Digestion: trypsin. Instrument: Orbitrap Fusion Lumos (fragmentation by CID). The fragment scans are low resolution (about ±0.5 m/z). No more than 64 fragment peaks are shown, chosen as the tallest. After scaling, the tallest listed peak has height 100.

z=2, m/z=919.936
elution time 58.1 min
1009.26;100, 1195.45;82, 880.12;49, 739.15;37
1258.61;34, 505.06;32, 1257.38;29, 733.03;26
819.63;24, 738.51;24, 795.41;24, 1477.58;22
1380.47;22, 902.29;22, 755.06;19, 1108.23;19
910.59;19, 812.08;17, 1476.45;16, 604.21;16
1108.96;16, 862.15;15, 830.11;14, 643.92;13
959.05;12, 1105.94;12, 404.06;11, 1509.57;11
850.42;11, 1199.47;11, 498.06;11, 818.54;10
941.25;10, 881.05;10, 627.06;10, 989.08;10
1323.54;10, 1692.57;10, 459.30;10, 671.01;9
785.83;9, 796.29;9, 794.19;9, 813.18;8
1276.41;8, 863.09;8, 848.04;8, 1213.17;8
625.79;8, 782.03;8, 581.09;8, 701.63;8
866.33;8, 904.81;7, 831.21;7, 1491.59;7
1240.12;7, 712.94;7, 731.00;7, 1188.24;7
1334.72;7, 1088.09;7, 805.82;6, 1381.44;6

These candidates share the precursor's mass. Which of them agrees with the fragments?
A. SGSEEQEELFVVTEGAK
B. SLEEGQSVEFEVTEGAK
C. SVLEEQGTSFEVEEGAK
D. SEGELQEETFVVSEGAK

B, SLEEGQSVEFEVTEGAK. Matching b and y ions: 8 for A, 20 for B, 3 for C and 7 for D.

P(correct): 99%
What each peak is: 404.06 [y4], 498.06 [b5-H2O], 505.06 [y5], 604.21 [y6], 627.06 [b6-NH3], 643.92 [b6], 712.94 [b7-H2O], 731.00 [b7], 733.03 [y7], 755.06 [y14++], 812.08 [b8-H2O], 819.63 [y15++], 830.11 [b8], 831.21 [b8 isotope], 862.15 [y8-H2O], 863.09 [y8-H2O isotope], 880.12 [y8], 881.05 [y8 isotope], 910.59 [precursor-H2O++], 941.25 [b9-H2O], 959.05 [b9], 1009.26 [y9], 1088.09 [b10-H2O], 1108.23 [y10], 1195.45 [y11], 1323.54 [y12], 1380.47 [y13], 1381.44 [y13 isotope], 1491.59 [y14-H2O], 1509.57 [y14], 1692.57 [b16]